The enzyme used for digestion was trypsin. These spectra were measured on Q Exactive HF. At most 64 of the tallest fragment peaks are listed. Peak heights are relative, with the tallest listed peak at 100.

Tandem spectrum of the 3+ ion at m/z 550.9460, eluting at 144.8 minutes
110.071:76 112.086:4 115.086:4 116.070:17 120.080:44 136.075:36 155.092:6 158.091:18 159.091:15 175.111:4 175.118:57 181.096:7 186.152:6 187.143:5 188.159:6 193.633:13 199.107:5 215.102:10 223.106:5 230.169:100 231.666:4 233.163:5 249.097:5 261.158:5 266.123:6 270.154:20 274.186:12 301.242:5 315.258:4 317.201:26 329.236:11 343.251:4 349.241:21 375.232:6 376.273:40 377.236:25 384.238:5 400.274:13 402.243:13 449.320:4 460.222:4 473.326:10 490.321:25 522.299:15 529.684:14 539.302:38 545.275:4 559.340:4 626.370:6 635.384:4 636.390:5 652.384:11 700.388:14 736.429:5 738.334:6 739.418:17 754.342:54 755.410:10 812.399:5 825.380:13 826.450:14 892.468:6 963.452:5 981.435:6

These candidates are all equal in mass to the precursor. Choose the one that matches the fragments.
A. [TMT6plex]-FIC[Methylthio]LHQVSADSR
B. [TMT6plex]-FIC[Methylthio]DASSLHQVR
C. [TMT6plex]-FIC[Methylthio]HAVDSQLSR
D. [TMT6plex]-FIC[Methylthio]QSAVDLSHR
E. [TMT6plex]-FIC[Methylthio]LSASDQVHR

B = [TMT6plex]-FIC[Methylthio]DASSLHQVR.

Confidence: 0.99
Fragment ions:
y(1) 175.118
y(2) 274.186
y(3) 402.243
y(4) 539.302
y(4)++ 270.154
y(5) 652.384
y(6) 739.418
y(7) 826.450
b(1) 377.236
b(2) 490.321
b(4) 754.342
b(5) 825.380
y(1)-NH3 158.091
b(7)-H2O 981.435
a(1) 349.241
prec-NH3+++ 545.275
internal HQ 266.123
Imm-H 110.071
Imm-R-NH3 112.086
Imm-F 120.080
whole tag 230.169